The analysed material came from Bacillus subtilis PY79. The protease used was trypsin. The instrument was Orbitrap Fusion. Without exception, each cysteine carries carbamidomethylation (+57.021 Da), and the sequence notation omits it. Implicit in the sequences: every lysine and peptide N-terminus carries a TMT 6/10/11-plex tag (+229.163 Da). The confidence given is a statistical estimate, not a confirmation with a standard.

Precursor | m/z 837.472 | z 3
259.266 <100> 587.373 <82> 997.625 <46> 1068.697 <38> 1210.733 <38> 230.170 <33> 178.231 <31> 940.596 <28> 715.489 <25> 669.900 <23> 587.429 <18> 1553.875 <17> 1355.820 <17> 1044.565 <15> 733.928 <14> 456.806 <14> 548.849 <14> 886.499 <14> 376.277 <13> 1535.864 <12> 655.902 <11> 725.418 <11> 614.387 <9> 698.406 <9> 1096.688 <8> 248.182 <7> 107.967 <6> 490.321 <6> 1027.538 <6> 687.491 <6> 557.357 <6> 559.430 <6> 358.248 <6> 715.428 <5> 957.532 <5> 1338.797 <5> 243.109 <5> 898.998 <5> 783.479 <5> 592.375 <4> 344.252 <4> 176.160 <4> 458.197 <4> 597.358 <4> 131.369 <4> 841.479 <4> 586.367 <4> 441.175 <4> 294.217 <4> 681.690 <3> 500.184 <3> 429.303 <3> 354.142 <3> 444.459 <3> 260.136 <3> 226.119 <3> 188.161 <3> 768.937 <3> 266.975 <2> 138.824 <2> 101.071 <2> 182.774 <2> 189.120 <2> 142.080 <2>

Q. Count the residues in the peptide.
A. The peptide is 17 residues long.

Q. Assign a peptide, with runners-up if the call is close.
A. KQPQGVNQQSAGNQPNK
Confidence: 99%

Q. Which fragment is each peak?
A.
- 587.373: y(3)
- 997.625: b(5)
- 1068.697: a(6)
- 1210.733: b(7)
- 230.170: tag ion
- 940.596: b(4)
- 715.489: b(2)
- 669.900: b(8)^2
- 587.429: b(1)
- 1553.875: b(10)
- 1044.565: y(8)
- 733.928: b(9)^2
- 548.849: b(6)^2
- 886.499: y(6)
- 376.277: y(1)
- 1535.864: b(10)-H2O
- 725.418: b(9)-NH3^2
- 698.406: y(4)-NH3
- 1096.688: b(6)
- 490.321: y(2)
- 1027.538: y(8)-NH3
- 687.491: a(2)
- 559.430: a(1)
- 358.248: b(2)^2
- 715.428: y(4)
- 957.532: y(7)
- 1338.797: b(8)
- 243.109: int. NQ
- 458.197: int. NQQS
- 597.358: b(7)-NH3^2
- 841.479: b(12)^2
- 294.217: b(1)^2
- 226.119: int. QP
- 768.937: b(10)-NH3^2
- 101.071: immonium Q

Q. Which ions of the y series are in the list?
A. y1, y2, y3, y4, y6, y7 and y8.

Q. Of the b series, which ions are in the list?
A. b1, b2, b4, b5, b6, b7, b8, b9, b10 and b12.

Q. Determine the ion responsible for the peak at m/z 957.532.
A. m/z 957.532 is assigned as y(7), that is, the last 7 residues (AGNQPNK), charge 1+.

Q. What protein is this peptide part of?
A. Translation initiation factor IF-2 (infB, P17889), residues 69 to 85.